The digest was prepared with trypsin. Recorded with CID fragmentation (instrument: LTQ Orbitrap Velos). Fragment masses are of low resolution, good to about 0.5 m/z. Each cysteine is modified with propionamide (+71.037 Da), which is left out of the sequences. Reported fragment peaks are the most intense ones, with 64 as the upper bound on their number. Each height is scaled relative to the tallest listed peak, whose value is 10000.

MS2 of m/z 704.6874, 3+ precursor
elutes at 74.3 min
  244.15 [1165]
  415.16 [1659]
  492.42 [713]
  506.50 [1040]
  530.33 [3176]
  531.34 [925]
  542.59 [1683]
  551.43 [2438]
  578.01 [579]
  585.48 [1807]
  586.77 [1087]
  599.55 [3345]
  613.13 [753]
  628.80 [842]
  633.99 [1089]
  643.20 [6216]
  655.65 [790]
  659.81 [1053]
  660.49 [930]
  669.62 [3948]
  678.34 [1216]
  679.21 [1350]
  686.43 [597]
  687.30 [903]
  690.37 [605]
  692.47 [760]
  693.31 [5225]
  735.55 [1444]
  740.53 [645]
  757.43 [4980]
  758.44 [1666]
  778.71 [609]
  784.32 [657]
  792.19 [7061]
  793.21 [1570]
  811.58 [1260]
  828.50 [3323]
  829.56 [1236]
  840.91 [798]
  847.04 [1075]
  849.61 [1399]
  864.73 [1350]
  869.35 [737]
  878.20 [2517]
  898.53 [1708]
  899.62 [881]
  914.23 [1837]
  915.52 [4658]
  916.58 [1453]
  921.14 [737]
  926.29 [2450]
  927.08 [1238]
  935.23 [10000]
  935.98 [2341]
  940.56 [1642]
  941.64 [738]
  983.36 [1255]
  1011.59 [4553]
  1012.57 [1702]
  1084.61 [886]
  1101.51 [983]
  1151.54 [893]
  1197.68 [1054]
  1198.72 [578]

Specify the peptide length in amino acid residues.
Residue count: 20.

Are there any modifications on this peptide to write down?
No modification to report.

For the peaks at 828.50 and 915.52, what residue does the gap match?
The peaks are 87.02 apart, matching serine (S) with residue mass 87.03.

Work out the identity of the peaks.
244.15: y2 +PK
530.33: y5 +DGN
757.43: y7 +NL
828.50: y8 +A
915.52: y9 +S
1101.51: y10 +W
551.43: y10++
586.77: y11++ +A
660.49: y12++ +F
628.80: y18+++
940.56: b9
1011.59: b10 +A
506.50: b10++
1197.68: b11 +W
599.55: b11++
643.20: b12++ +S
678.34: b13++ +A
735.55: b14++ +N
792.19: b15++ +L
849.61: b16++ +D
878.20: b17++ +G
935.23: b18++ +N
740.53: y7-NH3
898.53: y9-NH3
578.01: y11-H2O++
633.99: b12-H2O++
669.62: b13-H2O++
415.16: y4 or y8++
531.34: y5 iso1
758.44: y7 iso1
829.56: y8 iso1
899.62: y9-NH3 iso1
916.58: y9 iso1
941.64: b9 iso1
1012.57: b10 iso1
1198.72: b11 iso1

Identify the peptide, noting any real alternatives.
DLSHIIGGFAWSANLDGNPK
Assignment confidence: near certain, 99%

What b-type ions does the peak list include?
b9, b10, b11, b12, b13, b14, b15, b16, b17 and b18.

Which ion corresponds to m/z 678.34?
What appears at m/z 678.34 is b13++, namely the first 13 residues (DLSHIIGGFAWSA), charge 2+.

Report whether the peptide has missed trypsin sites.
No.